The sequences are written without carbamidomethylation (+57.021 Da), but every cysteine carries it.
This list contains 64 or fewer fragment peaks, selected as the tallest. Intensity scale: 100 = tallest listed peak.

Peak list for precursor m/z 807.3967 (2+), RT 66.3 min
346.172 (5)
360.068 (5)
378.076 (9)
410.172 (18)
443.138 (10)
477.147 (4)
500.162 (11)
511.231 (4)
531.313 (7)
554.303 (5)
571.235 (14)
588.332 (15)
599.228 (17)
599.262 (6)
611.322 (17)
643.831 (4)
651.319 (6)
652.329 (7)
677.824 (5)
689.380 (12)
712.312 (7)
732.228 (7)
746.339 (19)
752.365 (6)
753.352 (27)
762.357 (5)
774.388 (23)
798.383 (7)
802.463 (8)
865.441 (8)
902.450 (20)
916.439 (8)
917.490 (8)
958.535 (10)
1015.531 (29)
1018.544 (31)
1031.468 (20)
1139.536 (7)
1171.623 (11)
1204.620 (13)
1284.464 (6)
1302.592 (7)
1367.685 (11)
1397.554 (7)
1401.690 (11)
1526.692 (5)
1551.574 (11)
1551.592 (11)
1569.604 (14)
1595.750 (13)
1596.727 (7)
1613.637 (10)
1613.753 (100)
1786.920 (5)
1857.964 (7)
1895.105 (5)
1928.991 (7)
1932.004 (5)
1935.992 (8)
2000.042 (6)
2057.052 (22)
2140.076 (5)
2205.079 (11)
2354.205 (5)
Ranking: {"M(+15.99)VYWTDITGPSISK": "99%"}
Modifications: oxidation on M1
Molecular formula: C73H112N16O23S
Theoretical neutral mass: 1612.7807 Da
Explained intensity: 18%
Cleavages seen: 8 of 13
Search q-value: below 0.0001
Explained peaks: b3-CH4SO (346.172) | b3 (410.172) | y5 (531.313) | y6 (588.332) | y7 (689.380) | precursor-H2O^2+ (798.383) | y8 (802.463) | y9 (917.490) | y10 (1018.544) | y11 (1204.620) | y12 (1367.685)
Probable second peptide in the scan: TLM(+15.99)GAAAYNYIM(+15.99)KPAASGALIMK (3+), giving y10 (958.535) | y16 (1786.920) | y17 (1857.964) | y18 (1928.991) | y20 (2057.052)

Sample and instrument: Proteolytic enzyme: trypsin. The peptides were measured on timsTOF Pro.